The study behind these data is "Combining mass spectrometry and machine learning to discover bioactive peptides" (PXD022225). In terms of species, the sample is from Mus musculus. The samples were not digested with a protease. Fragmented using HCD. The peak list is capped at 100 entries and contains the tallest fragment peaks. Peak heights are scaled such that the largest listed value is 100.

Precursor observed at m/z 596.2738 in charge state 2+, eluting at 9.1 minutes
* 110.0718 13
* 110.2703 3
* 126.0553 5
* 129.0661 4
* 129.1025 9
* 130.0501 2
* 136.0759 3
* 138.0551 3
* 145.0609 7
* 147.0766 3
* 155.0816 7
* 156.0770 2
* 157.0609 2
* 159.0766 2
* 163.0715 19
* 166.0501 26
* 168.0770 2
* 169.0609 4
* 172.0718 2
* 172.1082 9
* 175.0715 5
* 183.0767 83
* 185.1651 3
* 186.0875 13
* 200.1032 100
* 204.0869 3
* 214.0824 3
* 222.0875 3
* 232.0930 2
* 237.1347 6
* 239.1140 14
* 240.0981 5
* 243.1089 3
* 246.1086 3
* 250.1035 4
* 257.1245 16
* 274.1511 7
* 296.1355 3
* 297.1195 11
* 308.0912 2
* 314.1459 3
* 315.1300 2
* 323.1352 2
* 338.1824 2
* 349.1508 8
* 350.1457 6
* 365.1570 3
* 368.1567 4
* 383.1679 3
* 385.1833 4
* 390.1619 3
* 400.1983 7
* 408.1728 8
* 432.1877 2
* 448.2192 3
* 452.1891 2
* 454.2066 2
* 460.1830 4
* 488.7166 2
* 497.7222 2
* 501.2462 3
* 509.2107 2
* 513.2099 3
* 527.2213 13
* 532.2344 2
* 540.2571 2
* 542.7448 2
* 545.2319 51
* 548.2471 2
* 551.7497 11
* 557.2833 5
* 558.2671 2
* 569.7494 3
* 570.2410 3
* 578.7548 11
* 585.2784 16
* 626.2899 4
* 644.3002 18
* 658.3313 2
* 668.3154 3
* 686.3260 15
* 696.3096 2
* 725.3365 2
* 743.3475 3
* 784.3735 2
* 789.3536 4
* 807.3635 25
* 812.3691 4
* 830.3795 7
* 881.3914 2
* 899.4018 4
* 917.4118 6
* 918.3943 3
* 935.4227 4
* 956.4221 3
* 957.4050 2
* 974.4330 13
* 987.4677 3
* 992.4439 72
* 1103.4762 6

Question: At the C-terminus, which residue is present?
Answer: It is glycine (G).

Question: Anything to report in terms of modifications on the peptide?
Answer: None to report.

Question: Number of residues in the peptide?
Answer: It contains 12 residues.

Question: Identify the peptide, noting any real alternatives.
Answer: {"AQGQYVHTGSSG": "99%"}

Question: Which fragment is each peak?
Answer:
163.07 y2
250.10 y3
408.17 y5
545.23 y6
644.30 y7
807.36 y8
935.42 y9
992.44 y10
200.10 b2
257.12 b3
385.18 b4
548.25 b5
784.37 b7
145.06 y2-H2O
232.09 y3-H2O
390.16 y5-H2O
527.22 y6-H2O
626.29 y7-H2O
789.35 y8-H2O
917.41 y9-H2O
918.39 y9-NH3
974.43 y10-H2O
1103.48 y11-NH3
551.75 y11-H2O++
183.08 b2-NH3
239.11 b3-H2O
240.10 b3-NH3
368.16 b4-NH3
172.11 a2
147.08 internal-SS-CO
157.06 internal-SS-H2O
159.08 internal-TG
175.07 internal-SS
186.09 internal-QG
237.13 internal-VH
246.11 internal-TGS
296.14 internal-HTG
314.15 internal-QGQ
338.18 internal-VHT
349.15 internal-GQY
383.17 internal-HTGS
400.20 internal-YVH
448.22 internal-GQYV
501.25 internal-YVHT
110.07 immonium H
136.08 immonium Y